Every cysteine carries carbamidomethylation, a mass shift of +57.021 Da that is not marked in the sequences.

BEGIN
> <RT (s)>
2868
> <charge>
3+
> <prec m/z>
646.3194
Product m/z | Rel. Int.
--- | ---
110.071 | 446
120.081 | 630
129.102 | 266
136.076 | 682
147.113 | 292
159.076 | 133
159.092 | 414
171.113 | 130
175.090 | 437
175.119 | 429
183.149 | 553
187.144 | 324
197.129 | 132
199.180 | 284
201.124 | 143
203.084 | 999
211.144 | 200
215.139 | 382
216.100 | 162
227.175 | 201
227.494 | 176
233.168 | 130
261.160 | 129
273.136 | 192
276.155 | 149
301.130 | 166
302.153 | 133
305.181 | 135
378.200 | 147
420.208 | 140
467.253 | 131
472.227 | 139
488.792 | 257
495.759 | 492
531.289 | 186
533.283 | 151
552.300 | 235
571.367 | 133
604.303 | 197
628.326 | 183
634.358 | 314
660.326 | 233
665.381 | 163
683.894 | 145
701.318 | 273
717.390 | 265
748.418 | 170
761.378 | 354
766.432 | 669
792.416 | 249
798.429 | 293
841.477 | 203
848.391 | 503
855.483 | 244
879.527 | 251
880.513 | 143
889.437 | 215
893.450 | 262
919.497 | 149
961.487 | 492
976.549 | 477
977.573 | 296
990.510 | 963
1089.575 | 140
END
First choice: KDAEAWFISQTEELNR
Confidence in the match: almost certain
Other contenders: none
Chemical formula: C85H129N23O29; Theoretical neutral mass: 1935.9327 Da; Error: +1.9 ppm; Backbone bonds with an ion: 8 of 15; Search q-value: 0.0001; Taxon: Bos taurus; Order taken from the database: K1-W6, E13-N15
Peak labels: 120.081 F immonium, 159.092 W immonium, 175.119 y1, 531.289 y4, 660.326 y5, 701.318 b6, 761.378 y6, 848.391 b7, 889.437 y7, 961.487 b8

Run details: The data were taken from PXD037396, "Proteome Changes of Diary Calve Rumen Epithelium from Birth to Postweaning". Species sampled: Bos taurus. Experimental condition: strain: Holstein; material: rumen epithelium. The digest was prepared with trypsin. These are HCD spectra acquired on Q Exactive HF.